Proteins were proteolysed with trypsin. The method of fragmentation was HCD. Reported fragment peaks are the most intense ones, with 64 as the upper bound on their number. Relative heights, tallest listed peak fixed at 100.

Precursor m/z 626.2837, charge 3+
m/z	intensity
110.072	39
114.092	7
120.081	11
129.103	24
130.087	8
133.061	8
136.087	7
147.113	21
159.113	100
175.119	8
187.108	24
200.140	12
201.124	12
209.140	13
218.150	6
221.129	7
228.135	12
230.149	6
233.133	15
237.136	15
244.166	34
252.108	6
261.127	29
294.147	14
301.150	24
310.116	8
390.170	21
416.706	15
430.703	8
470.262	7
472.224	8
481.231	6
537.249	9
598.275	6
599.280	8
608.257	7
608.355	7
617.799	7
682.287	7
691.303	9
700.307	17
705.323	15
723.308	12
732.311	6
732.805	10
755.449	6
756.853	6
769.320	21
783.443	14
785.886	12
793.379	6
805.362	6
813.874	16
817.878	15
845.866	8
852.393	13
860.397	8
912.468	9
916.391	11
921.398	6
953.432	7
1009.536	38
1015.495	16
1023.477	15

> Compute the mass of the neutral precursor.
The m/z less the proton mass (1.00728), all multiplied by 3, is 1875.829 Da.

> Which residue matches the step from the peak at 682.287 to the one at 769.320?
Here the gap is 87.033, a match for serine (S) with its residue mass of 87.032.

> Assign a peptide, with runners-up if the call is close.
SVNLHGDHTFSMEQM(+15.99)K
Probability correct: 0.90
Not ruled out: SVNLHGDHTFSM(+15.99)EQMK [0.10]

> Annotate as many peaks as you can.
a2	159.113
imm H	110.072
b3	301.150
y1-H2O	129.103
b2	187.108
y6	769.320
y1	147.113
y12-CH4SO^2	700.307
y14-CH4SO^2	813.874
b7-H2O	705.323
y2	294.147
y7-CH4SO	852.393
NL internal	228.135
y12-H2O^2	723.308
NL-CO internal	200.140
y7	916.391
imm F	120.081
b8^2	430.703
b9-H2O^2	472.224
y14^2	845.866
HGD internal	310.116
y1-NH3	130.087
b8	860.397
y5	682.287
y8-CH4SO	953.432
b9^2	481.231
y12^2	732.311
y2-CH4SO	230.149
b11^2	598.275

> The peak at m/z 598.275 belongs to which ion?
The peak at m/z 598.275 belongs to b11^2, i.e. the first 11 residues (SVNLHGDHTFS), charge 2+.

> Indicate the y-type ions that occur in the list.
y1, y2, y5, y6, y7, y12 and y14.

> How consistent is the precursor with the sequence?
Calc. m/z 626.2821, error +2.6 ppm.